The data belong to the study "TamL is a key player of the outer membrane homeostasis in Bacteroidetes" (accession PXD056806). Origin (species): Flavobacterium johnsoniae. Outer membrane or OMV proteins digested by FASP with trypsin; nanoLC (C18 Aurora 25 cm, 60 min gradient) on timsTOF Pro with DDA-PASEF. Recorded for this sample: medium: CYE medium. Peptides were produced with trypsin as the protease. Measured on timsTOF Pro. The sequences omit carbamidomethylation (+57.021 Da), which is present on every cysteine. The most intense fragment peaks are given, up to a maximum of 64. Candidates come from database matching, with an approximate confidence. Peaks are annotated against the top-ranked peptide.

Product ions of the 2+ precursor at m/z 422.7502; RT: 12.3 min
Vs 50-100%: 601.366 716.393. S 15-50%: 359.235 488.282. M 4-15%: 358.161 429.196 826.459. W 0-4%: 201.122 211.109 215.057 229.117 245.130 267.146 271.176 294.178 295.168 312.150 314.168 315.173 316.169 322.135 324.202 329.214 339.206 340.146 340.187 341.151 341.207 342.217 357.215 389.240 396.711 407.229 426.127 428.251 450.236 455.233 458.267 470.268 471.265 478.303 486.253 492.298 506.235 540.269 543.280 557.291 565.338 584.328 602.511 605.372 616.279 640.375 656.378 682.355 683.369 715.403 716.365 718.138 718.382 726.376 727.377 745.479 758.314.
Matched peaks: 488.282 [y4] | 601.366 [y5] | 716.393 [y6] | 357.215 [b3] | 486.253 [b4] | 557.291 [b5] | 271.176 [y2-NH3] | 342.217 [y3-NH3] | 470.268 [y4-H2O] | 340.187 [b3-NH3] | 540.269 [b5-NH3] | 329.214 [a3] | 201.122 [int(DL-CO)] | 229.117 [int(DL)] | 314.168 [int(LEA)] | 358.161 [int(DLE)] | 429.196 [int(DLEA)]
Top hit: KDLEAIR [secure, 99%]
Modifications: none
Calculated monoisotopic mass: 843.4814 Da
Cleavages seen: 5 of 6
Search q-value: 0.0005
Observed mass: 843.486 Da